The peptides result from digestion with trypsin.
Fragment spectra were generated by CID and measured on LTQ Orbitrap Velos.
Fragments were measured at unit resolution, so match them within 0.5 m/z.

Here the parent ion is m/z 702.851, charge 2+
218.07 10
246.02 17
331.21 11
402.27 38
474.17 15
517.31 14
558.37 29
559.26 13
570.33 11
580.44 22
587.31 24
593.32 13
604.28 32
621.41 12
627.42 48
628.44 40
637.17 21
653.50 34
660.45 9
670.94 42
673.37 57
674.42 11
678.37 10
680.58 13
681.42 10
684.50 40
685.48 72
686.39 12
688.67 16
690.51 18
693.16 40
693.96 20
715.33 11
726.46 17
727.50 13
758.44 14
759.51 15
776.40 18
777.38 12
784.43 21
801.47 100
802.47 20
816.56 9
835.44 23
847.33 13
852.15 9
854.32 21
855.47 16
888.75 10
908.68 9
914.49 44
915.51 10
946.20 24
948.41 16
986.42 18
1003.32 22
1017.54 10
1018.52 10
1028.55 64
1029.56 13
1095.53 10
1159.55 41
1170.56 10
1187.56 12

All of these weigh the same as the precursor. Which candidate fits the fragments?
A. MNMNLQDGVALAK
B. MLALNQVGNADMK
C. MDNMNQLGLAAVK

Option A, MNMNLQDGVALAK. Matched fragment ions of the b and y series: 16 for A, 3 for B and 6 for C.

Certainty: 99%
Identified fragments: 331.21: y3, 402.27: y4, 558.37: y6, 673.37: y7, 801.47: y8, 914.49: y9, 1028.55: y10, 1159.55: y11, 580.44: y11^2, 246.02: b2, 604.28: b5, 847.33: b7, 1003.32: b9, 1187.56: b11, 784.43: y8-NH3, 474.17: b4-NH3, 587.31: b5-NH3, 715.33: b6-NH3, 986.42: b9-NH3, 1170.56: b11-NH3, 218.07: a2 or y2, 559.26: y6 13C, 674.42: y7 13C, 802.47: y8 13C, 915.51: y9 13C, 1029.56: y10 13C